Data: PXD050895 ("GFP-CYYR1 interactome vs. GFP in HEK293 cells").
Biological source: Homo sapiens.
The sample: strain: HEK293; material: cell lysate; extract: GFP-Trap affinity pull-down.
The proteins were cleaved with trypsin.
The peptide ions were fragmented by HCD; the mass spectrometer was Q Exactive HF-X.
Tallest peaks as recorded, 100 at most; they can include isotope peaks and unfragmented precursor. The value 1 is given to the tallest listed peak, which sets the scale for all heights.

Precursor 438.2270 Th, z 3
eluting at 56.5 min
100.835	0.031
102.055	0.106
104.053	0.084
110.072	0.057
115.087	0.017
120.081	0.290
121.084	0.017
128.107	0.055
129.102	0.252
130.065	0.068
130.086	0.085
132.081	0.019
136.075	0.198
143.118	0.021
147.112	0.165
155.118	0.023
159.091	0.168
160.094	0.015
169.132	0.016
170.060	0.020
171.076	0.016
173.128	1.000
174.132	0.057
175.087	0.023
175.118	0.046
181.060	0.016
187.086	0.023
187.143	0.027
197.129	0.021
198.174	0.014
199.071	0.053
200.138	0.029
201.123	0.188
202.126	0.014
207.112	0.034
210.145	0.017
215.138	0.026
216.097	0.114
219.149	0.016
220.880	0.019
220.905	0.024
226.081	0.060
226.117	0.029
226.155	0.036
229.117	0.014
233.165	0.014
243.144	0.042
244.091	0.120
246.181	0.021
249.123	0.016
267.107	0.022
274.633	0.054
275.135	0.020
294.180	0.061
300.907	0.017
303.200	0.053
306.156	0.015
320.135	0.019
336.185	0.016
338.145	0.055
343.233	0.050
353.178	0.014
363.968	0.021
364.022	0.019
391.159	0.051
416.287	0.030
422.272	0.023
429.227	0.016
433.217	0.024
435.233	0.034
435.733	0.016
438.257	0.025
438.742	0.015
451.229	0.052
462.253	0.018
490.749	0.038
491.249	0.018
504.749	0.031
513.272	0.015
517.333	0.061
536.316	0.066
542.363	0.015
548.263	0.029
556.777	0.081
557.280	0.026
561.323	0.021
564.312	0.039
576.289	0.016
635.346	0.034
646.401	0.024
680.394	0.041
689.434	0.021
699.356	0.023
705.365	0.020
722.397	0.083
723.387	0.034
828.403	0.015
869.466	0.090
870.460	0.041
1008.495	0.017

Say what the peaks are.
Imm-E = 102.06, Imm-F = 120.08, Imm-F M+1 = 121.08, y1-H2O = 129.10, y1-NH3 = 130.09, y1 = 147.11, Imm-W = 159.09, Imm-W M+1 = 160.09, a2 = 173.13, a2 M+1 = 174.13, b2 = 201.12, b2 M+1 = 202.13, internal NE-CO = 216.10, internal NE-H2O = 226.08, internal NK = 243.14, internal NE = 244.09, y2 = 294.18, internal NEF = 391.16, y3 = 422.27, y6++ = 435.23, y6++ M+1 = 435.73, y7-H2O++ = 490.75, y7-H2O++ M+1 = 491.25, y4 = 536.32, y8-NH3++ = 548.26, y8++ = 556.78, y8++ M+1 = 557.28, internal FWNK = 576.29, y5-NH3 = 705.37, y5 = 722.40, y6 = 869.47

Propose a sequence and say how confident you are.
SINEFWNKFK [firm, 99%]
Probably mixed in: EHALLAYTLGVK [z=3] - y2 = 246.18, b2 = 267.11, y3 = 303.20, b3 = 338.15, y4 = 416.29, b4 = 451.23, y5 = 517.33, b5 = 564.31, b6 = 635.35, y6 = 680.39